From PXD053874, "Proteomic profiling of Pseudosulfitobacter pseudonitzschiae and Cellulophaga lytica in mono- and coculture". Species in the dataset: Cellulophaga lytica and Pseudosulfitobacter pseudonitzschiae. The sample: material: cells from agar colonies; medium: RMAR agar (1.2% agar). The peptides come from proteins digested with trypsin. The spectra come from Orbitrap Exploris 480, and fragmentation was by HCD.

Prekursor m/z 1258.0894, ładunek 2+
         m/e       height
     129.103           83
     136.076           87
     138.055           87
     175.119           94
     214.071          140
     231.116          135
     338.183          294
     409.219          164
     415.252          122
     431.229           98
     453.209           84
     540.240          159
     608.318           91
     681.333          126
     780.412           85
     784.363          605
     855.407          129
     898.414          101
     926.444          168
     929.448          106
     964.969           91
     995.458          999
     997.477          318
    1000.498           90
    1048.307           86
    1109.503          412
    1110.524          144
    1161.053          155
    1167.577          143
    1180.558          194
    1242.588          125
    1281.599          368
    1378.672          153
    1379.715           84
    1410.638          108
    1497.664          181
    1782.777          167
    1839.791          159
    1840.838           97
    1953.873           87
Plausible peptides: {"LSITFNGPSTSETANPNPFSDYR": "99%"}
Modified residues: none
Formula: C110H163N29O39
Theoretical neutral mass: 2514.1663 Da
Explained intensity: 61%
Cleavages seen: 16 of 22
Protein's organism: Cellulophaga lytica
Observed mass: 2514.164 Da
Matched peaks: 136.076 Imm-Y | 175.119 y1 | 338.183 y2 | 415.252 b4 | 453.209 y3 | 540.240 y4 | 784.363 y6 | 898.414 y7 | 995.458 y8 | 1000.498 b10-H2O | 1109.503 y9 | 1180.558 y10 | 1281.599 y11 | 1410.638 y12 | 1497.664 y13 | 1782.777 y16 | 1839.791 y17 | 1953.873 y18